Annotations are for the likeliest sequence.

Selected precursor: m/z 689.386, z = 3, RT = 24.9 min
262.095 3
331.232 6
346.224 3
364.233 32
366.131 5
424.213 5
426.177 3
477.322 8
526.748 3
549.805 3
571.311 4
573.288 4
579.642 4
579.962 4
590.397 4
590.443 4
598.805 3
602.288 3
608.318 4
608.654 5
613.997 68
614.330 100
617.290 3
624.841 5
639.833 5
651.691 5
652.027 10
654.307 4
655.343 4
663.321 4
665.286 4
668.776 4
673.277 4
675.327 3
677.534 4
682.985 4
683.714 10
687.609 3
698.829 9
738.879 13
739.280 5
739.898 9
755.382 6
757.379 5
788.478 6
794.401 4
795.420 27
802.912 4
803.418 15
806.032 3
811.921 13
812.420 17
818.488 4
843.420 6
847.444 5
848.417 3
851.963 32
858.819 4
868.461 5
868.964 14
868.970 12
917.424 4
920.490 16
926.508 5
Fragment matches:
331.232 → y3
788.478 → y8
624.841 → y12++
738.879 → y14++
795.420 → y15++
851.963 → y16++
920.490 → y17++
613.997 → y17+++
651.691 → y18+++
364.233 → b3
477.322 → b4
590.397 → b5
818.488 → b7
571.311 → b10++
639.833 → b11++
811.921 → b15++
868.461 → b16++
346.224 → b3-H2O
802.912 → b15-H2O++
803.418 → b15-NH3++
683.714 → parent-NH3+++
614.330 → y17+++ iso1
652.027 → y18+++ iso1
812.420 → b15++ iso1
Suggested sequence: LLHIINNAHDHVSSALIAK [0.99]
Mods: none; Share of listed intensity explained: 68%; Bonds covered: 10 of 18; Measured neutral mass: 2065.136 Da; Order not fixed by the main ion series: A8-D10, V12-A15, I17-K19

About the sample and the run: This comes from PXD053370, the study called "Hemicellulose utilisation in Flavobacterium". Species of origin: Flavobacterium sp. F52. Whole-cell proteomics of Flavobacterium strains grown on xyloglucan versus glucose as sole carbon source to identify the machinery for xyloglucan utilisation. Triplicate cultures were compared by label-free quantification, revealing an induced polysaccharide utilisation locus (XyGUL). Recorded for this sample: strain: DSM2064 (UW101); material: whole cells; medium: minimal A medium with xyloglucan. The proteins had been digested by trypsin. Instrument for these spectra: Orbitrap Fusion.